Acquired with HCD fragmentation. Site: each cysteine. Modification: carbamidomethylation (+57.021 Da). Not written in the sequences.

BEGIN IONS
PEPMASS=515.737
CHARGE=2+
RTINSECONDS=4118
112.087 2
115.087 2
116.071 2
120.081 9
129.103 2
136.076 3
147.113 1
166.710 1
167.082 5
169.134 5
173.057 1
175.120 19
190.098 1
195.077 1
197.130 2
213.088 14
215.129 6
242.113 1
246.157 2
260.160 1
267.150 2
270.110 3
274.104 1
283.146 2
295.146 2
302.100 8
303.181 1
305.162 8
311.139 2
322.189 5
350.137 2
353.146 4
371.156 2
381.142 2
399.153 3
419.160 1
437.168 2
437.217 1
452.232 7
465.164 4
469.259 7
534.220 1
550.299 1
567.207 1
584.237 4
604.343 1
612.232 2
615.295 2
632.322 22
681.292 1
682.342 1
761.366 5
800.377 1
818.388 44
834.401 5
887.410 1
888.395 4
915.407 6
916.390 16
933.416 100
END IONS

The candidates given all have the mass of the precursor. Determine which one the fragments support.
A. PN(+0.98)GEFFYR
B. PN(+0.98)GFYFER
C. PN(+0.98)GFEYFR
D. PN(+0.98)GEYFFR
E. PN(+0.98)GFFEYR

Candidate D.

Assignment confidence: 99%
Assigned peaks: 112.087 immonium R-17; 120.081 immonium F; 136.076 immonium Y; 173.057 N(+0.98)G internal; 175.120 y1; 195.077 b2-18; 213.088 b2; 242.113 a3; 267.150 FF-28 internal; 270.110 b3; 283.146 YF-28 internal; 295.146 FF internal; 302.100 N(+0.98)GE internal; 305.162 y2-17; 311.139 YF internal; 322.189 y2; 350.137 GEY internal; 371.156 a4; 381.142 b4-18; 399.153 b4; 452.232 y3-17; 465.164 N(+0.98)GEY internal; 469.259 y3; 615.295 y4-17; 632.322 y4; 761.366 y5; 800.377 y6-18; 818.388 y6; 915.407 y7-18; 916.390 y7-17; 933.416 y7